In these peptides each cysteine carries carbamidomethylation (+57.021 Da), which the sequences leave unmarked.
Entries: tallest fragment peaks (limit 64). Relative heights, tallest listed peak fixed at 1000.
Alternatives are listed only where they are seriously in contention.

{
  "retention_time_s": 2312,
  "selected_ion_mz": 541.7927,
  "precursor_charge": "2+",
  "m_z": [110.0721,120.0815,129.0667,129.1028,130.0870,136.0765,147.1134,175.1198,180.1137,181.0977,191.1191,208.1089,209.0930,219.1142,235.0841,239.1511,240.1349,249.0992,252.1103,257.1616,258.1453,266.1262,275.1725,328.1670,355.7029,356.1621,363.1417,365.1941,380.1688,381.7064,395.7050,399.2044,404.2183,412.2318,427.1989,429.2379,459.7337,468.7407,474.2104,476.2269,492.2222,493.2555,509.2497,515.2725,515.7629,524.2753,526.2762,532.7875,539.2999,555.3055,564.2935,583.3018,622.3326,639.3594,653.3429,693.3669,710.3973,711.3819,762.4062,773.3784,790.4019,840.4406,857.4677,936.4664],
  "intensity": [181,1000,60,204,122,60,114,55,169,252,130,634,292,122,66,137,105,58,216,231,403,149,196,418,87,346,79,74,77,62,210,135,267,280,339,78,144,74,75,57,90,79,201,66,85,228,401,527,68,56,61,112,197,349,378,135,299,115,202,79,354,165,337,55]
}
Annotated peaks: 110.0721 -> imm H, 120.0815 -> imm F, 129.1028 -> y1-H2O, 130.0870 -> y1-NH3, 147.1134 -> y1, 191.1191 -> int. FA-CO, 208.1089 -> b2-H2O, 209.0930 -> b2-NH3, 219.1142 -> int. FA, 252.1103 -> int. NH, 257.1616 -> y2-H2O, 258.1453 -> y2-NH3, 266.1262 -> int. HQ, 275.1725 -> y2, 355.7029 -> y6++, 356.1621 -> b3-NH3, 365.1941 -> int. LNH, 380.1688 -> int. NHQ, 395.7050 -> b7-H2O++, 412.2318 -> y3, 427.1989 -> b4-NH3, 429.2379 -> y7++, 459.7337 -> b8-H2O++, 468.7407 -> b8++, 493.2555 -> int. LNHQ, 509.2497 -> y4-NH3, 526.2762 -> y4, 532.7875 -> p-H2O++, 539.2999 -> b5-H2O, 622.3326 -> y5-NH3, 639.3594 -> y5, 653.3429 -> b6-H2O, 693.3669 -> y6-NH3, 710.3973 -> y6, 790.4019 -> b7-H2O, 840.4406 -> y7-NH3, 857.4677 -> y7, 936.4664 -> b8
Best candidate: QPFALNHQK
Probability: 99%
Other possibilities: n/a
Calculated monoisotopic mass: 1081.5669 Da
Error: +3.7 ppm
Cleavages seen: 7 of 8
Residues whose order the peaks leave open: Q1-P2

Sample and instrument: The sample derives from Homo sapiens. The peptide ions were fragmented by HCD.